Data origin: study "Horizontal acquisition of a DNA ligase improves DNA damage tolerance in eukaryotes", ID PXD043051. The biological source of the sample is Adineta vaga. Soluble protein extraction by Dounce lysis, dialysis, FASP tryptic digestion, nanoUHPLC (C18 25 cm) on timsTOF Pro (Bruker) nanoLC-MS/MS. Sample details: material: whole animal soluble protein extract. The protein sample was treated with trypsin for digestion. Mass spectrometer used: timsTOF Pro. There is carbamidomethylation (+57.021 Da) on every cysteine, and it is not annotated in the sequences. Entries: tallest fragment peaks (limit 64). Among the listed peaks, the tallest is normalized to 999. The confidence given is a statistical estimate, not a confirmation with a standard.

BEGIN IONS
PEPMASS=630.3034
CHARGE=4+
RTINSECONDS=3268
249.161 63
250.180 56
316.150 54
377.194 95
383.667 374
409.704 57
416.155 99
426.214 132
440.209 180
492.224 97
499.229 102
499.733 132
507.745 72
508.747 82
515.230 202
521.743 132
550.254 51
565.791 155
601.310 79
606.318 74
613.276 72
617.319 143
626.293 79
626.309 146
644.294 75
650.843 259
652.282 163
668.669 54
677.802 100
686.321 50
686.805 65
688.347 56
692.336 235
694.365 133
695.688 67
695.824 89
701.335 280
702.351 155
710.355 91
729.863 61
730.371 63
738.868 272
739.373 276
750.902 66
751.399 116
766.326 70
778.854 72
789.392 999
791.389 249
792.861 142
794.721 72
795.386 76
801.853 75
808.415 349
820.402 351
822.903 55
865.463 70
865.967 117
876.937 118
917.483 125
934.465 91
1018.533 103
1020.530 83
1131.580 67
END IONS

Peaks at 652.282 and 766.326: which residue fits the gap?
The observed gap, 114.044, agrees with the residue mass of asparagine (N), 114.043.

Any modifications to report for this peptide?
No.

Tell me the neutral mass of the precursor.
A neutral mass of 2517.184 Da follows from (m/z − 1.00728) × 4.

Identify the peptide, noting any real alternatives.
HYDVHNLYGWSQTKPSLDAMR
Confidence in the match: 99%
Other possibilities: none close

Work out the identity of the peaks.
  316.150 internal SLD
  377.194 y3
  383.667 b6++
  416.155 b3
  440.209 b7++
  492.224 y4
  515.230 b4
  521.743 b8++
  550.254 b9++
  617.319 y11++
  652.282 b5
  668.669 y17+++
  677.802 b11-H2O++
  686.805 b11++
  692.336 y6
  710.355 y12++
  729.863 y13-H2O++
  730.371 y13-H2O++ isotope
  738.868 y13++
  739.373 y13++ isotope
  766.326 b6
  789.392 y7
  792.861 b13-NH3++
  820.402 y14++
  876.937 y15++
  917.483 y8
  1018.533 y9